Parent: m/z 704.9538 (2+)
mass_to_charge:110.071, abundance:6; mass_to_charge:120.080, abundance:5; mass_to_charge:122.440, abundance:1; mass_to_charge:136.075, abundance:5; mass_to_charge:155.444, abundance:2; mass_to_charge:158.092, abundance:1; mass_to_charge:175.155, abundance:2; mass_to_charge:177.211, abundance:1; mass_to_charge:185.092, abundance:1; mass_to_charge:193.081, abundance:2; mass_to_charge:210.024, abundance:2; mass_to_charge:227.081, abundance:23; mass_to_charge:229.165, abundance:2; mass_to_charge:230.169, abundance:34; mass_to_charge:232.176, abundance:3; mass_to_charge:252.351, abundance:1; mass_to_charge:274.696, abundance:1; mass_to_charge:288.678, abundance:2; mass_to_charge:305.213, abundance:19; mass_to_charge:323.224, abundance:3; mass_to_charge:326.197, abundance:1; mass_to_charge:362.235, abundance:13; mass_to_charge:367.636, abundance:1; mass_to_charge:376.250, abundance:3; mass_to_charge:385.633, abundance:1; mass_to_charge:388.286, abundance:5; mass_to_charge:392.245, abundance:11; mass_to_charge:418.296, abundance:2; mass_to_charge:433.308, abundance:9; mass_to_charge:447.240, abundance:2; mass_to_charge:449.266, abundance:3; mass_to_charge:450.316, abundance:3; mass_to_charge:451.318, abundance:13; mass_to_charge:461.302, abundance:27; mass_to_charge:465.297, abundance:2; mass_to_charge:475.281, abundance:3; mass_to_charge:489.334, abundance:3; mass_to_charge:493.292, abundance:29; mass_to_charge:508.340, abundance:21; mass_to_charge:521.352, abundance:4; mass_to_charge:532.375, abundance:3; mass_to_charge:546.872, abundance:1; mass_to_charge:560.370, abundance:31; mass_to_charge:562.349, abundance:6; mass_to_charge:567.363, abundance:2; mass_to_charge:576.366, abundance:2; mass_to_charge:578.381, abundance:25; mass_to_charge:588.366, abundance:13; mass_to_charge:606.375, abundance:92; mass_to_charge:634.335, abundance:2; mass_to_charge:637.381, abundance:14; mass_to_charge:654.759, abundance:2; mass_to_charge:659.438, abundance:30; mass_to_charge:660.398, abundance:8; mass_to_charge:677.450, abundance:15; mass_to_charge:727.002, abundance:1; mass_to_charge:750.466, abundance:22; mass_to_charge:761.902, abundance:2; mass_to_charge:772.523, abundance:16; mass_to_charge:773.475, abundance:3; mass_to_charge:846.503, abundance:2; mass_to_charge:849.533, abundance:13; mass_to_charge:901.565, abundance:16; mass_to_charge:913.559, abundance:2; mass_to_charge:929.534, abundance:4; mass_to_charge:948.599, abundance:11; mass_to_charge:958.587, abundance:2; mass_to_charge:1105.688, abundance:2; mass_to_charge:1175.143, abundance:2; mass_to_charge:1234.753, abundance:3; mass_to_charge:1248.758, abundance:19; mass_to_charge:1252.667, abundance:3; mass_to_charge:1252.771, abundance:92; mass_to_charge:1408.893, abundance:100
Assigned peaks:
y1	451.318
y2	508.340
y3	637.381
y4	750.466
y5	849.533
y6	948.599
b1	362.235
b2	461.302
b3	560.370
b4	659.438
b5	772.523
b6	901.565
b7	958.587
a2	433.308
a3	532.375
p	1408.893
whole tag	305.213
Potential peptides: {"[TMTpro]-GVVVLEGK[TMTpro]": "99%"}
Molecular formula: C52[13C]14H115N11[15N]4O17 | Mass error: -1.1 ppm | Matched intensity: 43% | Neutral mass: 1407.893 Da | Residues whose order the peaks leave open: none

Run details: Peptides were produced with trypsin as the protease. Spectrometer: Orbitrap Exploris 480. Fragments with a clear isotope pattern were recalculated as singly charged ions.